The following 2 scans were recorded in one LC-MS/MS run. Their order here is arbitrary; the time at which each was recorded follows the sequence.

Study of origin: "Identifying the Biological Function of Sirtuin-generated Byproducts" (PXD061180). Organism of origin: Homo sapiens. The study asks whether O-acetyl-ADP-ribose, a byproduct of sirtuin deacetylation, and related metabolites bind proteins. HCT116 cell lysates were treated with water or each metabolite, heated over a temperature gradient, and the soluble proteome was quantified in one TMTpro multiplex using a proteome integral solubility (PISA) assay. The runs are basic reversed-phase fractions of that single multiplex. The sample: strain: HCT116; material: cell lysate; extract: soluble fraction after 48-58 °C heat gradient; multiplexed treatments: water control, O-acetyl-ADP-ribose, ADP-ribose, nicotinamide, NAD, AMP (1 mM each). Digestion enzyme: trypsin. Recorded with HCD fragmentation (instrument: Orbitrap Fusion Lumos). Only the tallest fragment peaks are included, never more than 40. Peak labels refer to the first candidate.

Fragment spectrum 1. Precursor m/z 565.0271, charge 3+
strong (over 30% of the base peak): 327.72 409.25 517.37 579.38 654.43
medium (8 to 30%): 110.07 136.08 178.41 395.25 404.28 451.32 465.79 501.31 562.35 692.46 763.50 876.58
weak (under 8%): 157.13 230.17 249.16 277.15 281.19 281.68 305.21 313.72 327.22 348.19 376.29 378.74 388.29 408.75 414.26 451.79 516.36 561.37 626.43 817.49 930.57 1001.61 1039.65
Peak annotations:
- y1, 451.32
- y2, 579.38
- y3, 692.46
- y4, 763.50
- y5, 876.58
- y6, 1039.65
- b1, 404.28
- b2, 517.37
- b3, 654.43
- b3^2+, 327.72
- b4, 817.49
- b4^2+, 409.25
- b5, 930.57
- b5^2+, 465.79
- b6, 1001.61
- b6^2+, 501.31
- y2-H2O, 561.37
- y2-NH3, 562.35
- y2-NH3^2+, 281.68
- a1, 376.29
- a3, 626.43
- internal YL-CO, 249.16
- internal YL, 277.15
- internal YLA, 348.19
- imm. H, 110.07
- imm. Y, 136.08
- tag ion, 305.21
Likeliest peptide: [TMTpro]-VLHYLAIQK[TMTpro] - high
tR = 56.7 min

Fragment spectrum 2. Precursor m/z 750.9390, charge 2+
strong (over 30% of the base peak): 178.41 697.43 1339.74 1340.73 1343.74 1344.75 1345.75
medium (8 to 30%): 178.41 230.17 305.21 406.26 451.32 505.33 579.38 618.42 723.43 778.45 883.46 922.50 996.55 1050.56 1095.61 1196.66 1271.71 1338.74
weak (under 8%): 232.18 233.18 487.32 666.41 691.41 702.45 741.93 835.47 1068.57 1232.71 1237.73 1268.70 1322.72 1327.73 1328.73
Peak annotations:
- y1, 451.32
- y2, 579.38
- y3, 666.41
- y4, 723.43
- y5, 883.46
- y6, 996.55
- y7, 1095.61
- b1, 406.26
- b2, 505.33
- b3, 618.42
- b4, 778.45
- b5, 835.47
- b6, 922.50
- b7, 1050.56
- b2-H2O, 487.32
- parent-H2O^2+, 741.93
- tag ion, 305.21
Likeliest peptide: [TMTpro]-TVLC[Carbamidomethyl]GSQK[TMTpro] - high
tR = 17.2 min